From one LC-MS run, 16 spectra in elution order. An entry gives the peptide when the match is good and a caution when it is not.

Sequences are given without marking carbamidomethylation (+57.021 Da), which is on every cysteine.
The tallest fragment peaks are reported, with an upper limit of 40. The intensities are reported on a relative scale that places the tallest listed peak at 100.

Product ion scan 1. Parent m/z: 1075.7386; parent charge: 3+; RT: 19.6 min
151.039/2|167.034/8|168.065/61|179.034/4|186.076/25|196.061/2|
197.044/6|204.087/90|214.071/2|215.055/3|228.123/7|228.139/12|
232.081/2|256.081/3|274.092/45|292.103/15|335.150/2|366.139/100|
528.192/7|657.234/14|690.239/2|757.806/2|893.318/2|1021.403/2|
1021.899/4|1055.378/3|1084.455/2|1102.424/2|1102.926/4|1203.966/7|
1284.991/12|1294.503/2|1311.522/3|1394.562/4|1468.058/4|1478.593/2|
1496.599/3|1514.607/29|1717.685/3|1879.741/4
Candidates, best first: no confident match

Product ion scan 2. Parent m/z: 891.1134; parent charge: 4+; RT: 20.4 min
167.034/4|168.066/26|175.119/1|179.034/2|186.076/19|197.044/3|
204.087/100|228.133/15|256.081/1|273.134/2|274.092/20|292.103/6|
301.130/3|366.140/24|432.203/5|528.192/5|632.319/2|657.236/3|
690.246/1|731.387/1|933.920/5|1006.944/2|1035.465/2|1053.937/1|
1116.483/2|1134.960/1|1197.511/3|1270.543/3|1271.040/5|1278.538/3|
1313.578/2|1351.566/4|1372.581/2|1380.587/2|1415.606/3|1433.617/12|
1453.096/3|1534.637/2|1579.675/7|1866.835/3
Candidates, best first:
* HYTN[Glycan:HexNAc4Hex4Fuc1NeuAc1]SSQDVTVPCR | fairly confident, 90%
Calculated monoisotopic mass: 3560.4241 Da; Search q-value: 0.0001
Labelled peaks: 168.066 [ox HexNAc-2H2O] | 175.119 [y1] | 186.076 [ox HexNAc-H2O] | 204.087 [ox HexNAc] | 273.134 [a2] | 274.092 [ox NeuAc-H2O] | 292.103 [ox NeuAc] | 301.130 [b2] | 366.140 [ox HexHexNAc] | 432.203 [y3] | 528.192 [ox Hex2HexNAc] | 632.319 [y5] | 657.236 [ox HexHexNAcNeuAc] | 731.387 [y6] | 933.920 [Y1(2+)] | 1006.944 [Y1+Fuc(2+)] | 1035.465 [Y2(2+)] | 1116.483 [Y3(2+)] | 1197.511 [Y4(2+)] | 1278.538 [Y5(2+)] | 1866.835 [Y1]

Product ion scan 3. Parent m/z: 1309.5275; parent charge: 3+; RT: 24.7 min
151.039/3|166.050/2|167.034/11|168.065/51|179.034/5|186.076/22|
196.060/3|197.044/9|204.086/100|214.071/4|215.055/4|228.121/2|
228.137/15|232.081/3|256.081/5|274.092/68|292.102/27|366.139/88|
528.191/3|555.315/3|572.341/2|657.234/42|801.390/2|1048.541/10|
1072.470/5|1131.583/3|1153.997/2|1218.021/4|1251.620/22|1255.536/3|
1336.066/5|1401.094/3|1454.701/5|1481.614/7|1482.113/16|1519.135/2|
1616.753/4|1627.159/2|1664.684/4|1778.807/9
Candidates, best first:
* AFGSNPNLTK carrying about 2878 Da of N-glycan of unsettled composition | fairly confident, 90%
Labelled peaks: 168.065 [ox HexNAc-2H2O] | 186.076 [ox HexNAc-H2O] | 204.086 [ox HexNAc] | 228.137 [int. NL] | 274.092 [ox NeuAc-H2O] | 292.102 [ox NeuAc] | 366.139 [ox HexHexNAc] | 528.191 [ox Hex2HexNAc] | 555.315 [y5-NH3] | 572.341 [y5] | 657.234 [ox HexHexNAcNeuAc] | 801.390 [b8] | 1048.541 [Y0] | 1251.620 [Y1] | 1454.701 [Y2] | 1616.753 [Y3] | 1778.807 [Y4]

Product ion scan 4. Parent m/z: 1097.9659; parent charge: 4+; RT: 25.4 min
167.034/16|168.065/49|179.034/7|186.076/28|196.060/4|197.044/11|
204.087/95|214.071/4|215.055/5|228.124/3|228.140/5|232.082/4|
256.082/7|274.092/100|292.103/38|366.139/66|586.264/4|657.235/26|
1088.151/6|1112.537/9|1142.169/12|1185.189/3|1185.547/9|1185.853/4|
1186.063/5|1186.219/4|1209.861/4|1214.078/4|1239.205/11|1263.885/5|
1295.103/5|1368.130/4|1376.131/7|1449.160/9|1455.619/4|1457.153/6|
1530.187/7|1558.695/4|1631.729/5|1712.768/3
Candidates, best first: not identified

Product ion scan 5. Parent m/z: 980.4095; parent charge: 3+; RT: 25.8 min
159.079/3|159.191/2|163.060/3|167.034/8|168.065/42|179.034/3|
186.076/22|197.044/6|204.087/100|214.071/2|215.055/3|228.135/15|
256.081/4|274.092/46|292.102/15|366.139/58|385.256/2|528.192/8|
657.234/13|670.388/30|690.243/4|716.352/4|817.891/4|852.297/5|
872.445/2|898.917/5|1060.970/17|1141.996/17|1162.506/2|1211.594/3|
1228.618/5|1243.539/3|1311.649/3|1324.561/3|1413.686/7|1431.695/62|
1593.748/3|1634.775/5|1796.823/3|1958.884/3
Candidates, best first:
* EN[Glycan:HexNAc3Hex5NeuAc1]ISDPTSPLR | fairly confident, 90%
Calculated monoisotopic mass: 2938.2072 Da; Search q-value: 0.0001
Labelled peaks: 168.065 [ox HexNAc-2H2O] | 186.076 [ox HexNAc-H2O] | 204.087 [ox HexNAc] | 228.135 [y4-NH3(2+)] | 274.092 [ox NeuAc-H2O] | 292.102 [ox NeuAc] | 366.139 [ox HexHexNAc] | 385.256 [y3] | 528.192 [ox Hex2HexNAc] | 657.234 [ox HexHexNAcNeuAc] | 670.388 [y6] | 716.352 [Y1(2+)] | 817.891 [Y2(2+)] | 872.445 [y8] | 898.917 [Y3(2+)] | 1060.970 [Y5(2+)] | 1228.618 [Y0] | 1431.695 [Y1] | 1634.775 [Y2] | 1796.823 [Y3] | 1958.884 [Y4]

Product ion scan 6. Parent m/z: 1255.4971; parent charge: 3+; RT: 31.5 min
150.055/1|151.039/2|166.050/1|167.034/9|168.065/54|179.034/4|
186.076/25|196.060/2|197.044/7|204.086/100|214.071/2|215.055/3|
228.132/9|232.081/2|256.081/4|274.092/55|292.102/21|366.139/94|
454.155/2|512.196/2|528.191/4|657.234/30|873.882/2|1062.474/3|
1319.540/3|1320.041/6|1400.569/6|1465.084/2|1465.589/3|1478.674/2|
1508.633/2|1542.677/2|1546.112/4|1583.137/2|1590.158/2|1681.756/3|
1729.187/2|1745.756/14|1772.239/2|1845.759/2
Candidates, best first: no confident match

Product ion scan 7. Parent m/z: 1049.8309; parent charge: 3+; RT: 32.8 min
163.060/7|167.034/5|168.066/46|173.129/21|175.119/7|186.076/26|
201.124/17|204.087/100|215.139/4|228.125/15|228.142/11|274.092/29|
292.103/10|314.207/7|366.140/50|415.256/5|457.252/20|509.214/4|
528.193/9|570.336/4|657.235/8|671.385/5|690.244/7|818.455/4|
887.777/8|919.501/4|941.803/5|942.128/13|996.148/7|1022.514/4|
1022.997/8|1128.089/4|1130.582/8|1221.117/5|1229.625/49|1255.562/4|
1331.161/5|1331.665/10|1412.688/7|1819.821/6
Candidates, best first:
* TVLTPATNHMGNVTFTIPANR plus an N-glycan near 892 Da; its composition is open | fairly confident, 90%
Labelled peaks: 168.066 [ox HexNAc-2H2O] | 173.129 [a2] | 175.119 [y1] | 186.076 [ox HexNAc-H2O] | 201.124 [b2] | 204.087 [ox HexNAc] | 215.139 [int. LT] | 314.207 [b3] | 366.140 [ox HexHexNAc] | 415.256 [b4] | 457.252 [y4] | 528.193 [ox Hex2HexNAc] | 570.336 [y5] | 671.385 [y6] | 818.455 [y7] | 887.777 [Y2(3+)] | 919.501 [y8] | 941.803 [Y3(3+)] | 1128.089 [Y0(2+)] | 1229.625 [Y1(2+)] | 1331.161 [Y2(2+)] | 1331.665 [Y2(2+) isotope]

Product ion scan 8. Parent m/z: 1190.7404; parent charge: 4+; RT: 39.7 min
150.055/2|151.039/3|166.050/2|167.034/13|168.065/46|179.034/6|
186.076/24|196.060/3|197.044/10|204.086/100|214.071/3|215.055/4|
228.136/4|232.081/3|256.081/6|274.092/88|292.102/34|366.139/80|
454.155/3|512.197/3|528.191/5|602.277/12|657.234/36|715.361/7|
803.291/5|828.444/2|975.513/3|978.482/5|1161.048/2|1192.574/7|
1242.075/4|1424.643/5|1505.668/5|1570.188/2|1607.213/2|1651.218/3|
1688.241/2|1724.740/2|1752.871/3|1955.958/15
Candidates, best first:
* YTGN[Glycan:HexNAc5Hex6Fuc1NeuAc3]ASALFILPDQDK | fairly confident, 90%
Calculated monoisotopic mass: 4758.9310 Da; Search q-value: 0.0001
Labelled peaks: 168.065 [ox HexNAc-2H2O] | 186.076 [ox HexNAc-H2O] | 204.086 [ox HexNAc] | 274.092 [ox NeuAc-H2O] | 292.102 [ox NeuAc] | 366.139 [ox HexHexNAc] | 512.197 [ox HexHexNAcFuc] | 528.191 [ox Hex2HexNAc] | 602.277 [y5] | 657.234 [ox HexHexNAcNeuAc] | 715.361 [y6] | 828.444 [y7] | 975.513 [y8] | 978.482 [Y1(2+)] | 1161.048 [Y3(2+)] | 1242.075 [Y4(2+)] | 1752.871 [Y0] | 1955.958 [Y1]

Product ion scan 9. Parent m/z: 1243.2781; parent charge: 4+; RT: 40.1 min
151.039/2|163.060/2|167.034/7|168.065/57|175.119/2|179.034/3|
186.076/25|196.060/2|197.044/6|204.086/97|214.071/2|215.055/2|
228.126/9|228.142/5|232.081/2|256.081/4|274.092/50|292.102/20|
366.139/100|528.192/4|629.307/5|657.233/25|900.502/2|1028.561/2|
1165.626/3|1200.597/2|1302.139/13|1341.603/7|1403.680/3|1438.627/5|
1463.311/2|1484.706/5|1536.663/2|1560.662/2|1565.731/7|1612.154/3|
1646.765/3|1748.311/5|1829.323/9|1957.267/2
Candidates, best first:
* FN[Glycan:HexNAc5Hex6NeuAc2]LTETSEAEIHQSFQHLLR | fairly confident, 90%
Calculated monoisotopic mass: 4969.0916 Da; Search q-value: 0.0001
Labelled peaks: 168.065 [ox HexNAc-2H2O] | 175.119 [y1] | 186.076 [ox HexNAc-H2O] | 204.086 [ox HexNAc] | 274.092 [ox NeuAc-H2O] | 292.102 [ox NeuAc] | 366.139 [ox HexHexNAc] | 528.192 [ox Hex2HexNAc] | 657.233 [ox HexHexNAcNeuAc] | 900.502 [y7] | 1028.561 [y8] | 1165.626 [y9] | 1200.597 [Y0(2+)] | 1302.139 [Y1(2+)] | 1403.680 [Y2(2+)] | 1484.706 [Y3(2+)] | 1565.731 [Y4(2+)] | 1646.765 [Y5(2+)]

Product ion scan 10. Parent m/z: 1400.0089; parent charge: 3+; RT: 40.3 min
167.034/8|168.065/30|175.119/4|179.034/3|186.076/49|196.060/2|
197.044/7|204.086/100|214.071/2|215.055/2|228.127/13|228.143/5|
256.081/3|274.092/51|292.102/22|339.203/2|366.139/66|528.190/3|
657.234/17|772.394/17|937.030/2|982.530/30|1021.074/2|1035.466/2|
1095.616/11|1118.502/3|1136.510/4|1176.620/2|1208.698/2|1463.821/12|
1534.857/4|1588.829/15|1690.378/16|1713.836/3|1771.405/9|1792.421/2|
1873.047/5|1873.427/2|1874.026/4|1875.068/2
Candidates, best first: unknown

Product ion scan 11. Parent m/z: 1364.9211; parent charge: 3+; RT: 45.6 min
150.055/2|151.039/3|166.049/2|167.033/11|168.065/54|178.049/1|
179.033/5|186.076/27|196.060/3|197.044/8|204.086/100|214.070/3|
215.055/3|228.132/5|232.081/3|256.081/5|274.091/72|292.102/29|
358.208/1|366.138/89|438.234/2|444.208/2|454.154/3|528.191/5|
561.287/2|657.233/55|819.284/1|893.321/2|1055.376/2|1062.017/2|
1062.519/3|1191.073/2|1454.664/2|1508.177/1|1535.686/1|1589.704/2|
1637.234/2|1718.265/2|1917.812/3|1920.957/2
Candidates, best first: no peptide assigned

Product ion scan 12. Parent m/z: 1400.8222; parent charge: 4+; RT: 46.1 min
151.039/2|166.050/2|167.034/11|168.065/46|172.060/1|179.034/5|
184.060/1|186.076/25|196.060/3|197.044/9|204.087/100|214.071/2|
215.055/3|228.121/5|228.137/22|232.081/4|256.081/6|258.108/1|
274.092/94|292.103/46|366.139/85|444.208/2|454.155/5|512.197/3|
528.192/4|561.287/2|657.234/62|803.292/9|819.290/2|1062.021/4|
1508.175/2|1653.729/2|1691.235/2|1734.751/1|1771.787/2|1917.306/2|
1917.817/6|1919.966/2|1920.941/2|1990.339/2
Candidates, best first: no reliable match

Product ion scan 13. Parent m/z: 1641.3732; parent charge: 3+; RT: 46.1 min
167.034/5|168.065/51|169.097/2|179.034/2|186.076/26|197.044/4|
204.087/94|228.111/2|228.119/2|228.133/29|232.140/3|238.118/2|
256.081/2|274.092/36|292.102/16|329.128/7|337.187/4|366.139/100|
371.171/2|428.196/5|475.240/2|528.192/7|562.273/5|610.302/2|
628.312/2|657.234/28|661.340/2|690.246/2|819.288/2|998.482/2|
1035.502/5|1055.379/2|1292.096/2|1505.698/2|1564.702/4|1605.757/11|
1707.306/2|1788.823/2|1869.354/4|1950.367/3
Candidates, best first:
* SIPACVPWSPYLFQPN[Glycan:HexNAc4Hex5NeuAc1]DTCIVSGWGR selected as M+1 | fairly confident, 90%
Calculated monoisotopic mass: 4920.0927 Da; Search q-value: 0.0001
Labelled peaks: 168.065 [ox HexNAc-2H2O] | 169.097 [int. PA] | 186.076 [ox HexNAc-H2O] | 204.087 [ox HexNAc] | 232.140 [y2] | 274.092 [ox NeuAc-H2O] | 292.102 [ox NeuAc] | 329.128 [int. PAC] | 366.139 [ox HexHexNAc] | 371.171 [int. PWS] | 428.196 [int. PACV] | 475.240 [y4] | 528.192 [ox Hex2HexNAc] | 562.273 [y5] | 610.302 [b6-H2O] | 628.312 [b6] | 657.234 [ox HexHexNAcNeuAc] | 661.340 [y6] | 998.482 [b9] | 1035.502 [y9] | 1605.757 [Y1(2+)] | 1707.306 [Y2(2+)] | 1869.354 [Y4(2+)] | 1950.367 [Y5(2+)]

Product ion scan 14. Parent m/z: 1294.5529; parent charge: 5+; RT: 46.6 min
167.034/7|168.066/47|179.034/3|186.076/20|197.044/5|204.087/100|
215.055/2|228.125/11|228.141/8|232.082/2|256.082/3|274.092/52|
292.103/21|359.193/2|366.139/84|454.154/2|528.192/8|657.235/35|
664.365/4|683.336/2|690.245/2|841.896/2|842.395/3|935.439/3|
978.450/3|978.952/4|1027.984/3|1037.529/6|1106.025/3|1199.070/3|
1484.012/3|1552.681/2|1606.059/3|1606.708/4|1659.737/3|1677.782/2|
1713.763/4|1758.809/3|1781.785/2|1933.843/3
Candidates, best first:
* GDSGGPLVCMDANNVTYVWGVVSWGENCGKPEFPGVYTK with an N-glycan of about 2222 Da, composition not settled | fairly confident, 90%
Labelled peaks: 168.066 [ox HexNAc-2H2O] | 186.076 [ox HexNAc-H2O] | 204.087 [ox HexNAc] | 274.092 [ox NeuAc-H2O] | 292.103 [ox NeuAc] | 366.139 [ox HexHexNAc] | 528.192 [ox Hex2HexNAc] | 657.235 [ox HexHexNAcNeuAc] | 664.365 [y6] | 683.336 [b8] | 841.896 [y15(2+)] | 842.395 [y15(2+) isotope] | 978.450 [y17(2+)] | 978.952 [y17(2+) isotope] | 1027.984 [y18(2+)] | 1037.529 [y9] | 1106.025 [y20(2+)] | 1199.070 [y21(2+)] | 1484.012 [Y1(3+)] | 1659.737 [Y4(3+)] | 1713.763 [Y5(3+)]

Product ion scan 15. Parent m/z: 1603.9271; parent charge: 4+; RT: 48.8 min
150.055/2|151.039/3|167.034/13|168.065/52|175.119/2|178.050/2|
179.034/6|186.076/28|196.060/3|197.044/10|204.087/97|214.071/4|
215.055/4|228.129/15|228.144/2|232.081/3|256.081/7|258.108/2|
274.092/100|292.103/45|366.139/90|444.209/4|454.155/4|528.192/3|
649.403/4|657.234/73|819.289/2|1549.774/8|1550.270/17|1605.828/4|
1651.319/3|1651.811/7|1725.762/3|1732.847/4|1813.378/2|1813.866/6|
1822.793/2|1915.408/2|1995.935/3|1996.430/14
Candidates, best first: unassigned

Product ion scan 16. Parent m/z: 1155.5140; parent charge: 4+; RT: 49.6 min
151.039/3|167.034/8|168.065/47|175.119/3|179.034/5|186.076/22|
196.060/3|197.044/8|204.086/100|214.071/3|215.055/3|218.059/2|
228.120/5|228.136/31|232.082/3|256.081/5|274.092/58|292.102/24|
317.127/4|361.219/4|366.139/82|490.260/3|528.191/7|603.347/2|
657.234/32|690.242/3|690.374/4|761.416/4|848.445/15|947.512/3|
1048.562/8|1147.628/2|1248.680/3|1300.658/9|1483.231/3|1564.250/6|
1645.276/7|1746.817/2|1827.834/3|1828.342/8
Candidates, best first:
* GCVLLSYLNETVTVSASLESVR with an N-glycan of about 2222 Da, composition not settled | fairly confident, 90%
Labelled peaks: 168.065 [ox HexNAc-2H2O] | 175.119 [y1] | 186.076 [ox HexNAc-H2O] | 204.086 [ox HexNAc] | 218.059 [b2] | 274.092 [ox NeuAc-H2O] | 292.102 [ox NeuAc] | 317.127 [b3] | 361.219 [y3] | 366.139 [ox HexHexNAc] | 490.260 [y4] | 528.191 [ox Hex2HexNAc] | 603.347 [y5] | 657.234 [ox HexHexNAcNeuAc] | 690.374 [y6] | 761.416 [y7] | 848.445 [y8] | 947.512 [y9] | 1048.562 [y10] | 1147.628 [y11] | 1248.680 [y12] | 1300.658 [Y1(2+)] | 1483.231 [Y3(2+)] | 1564.250 [Y4(2+)] | 1645.276 [Y5(2+)]

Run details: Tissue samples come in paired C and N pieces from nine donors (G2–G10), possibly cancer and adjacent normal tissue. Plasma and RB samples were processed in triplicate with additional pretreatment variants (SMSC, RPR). The sample: material: serum. Proteolysis was carried out with trypsin. The experiment used HCD for fragmentation.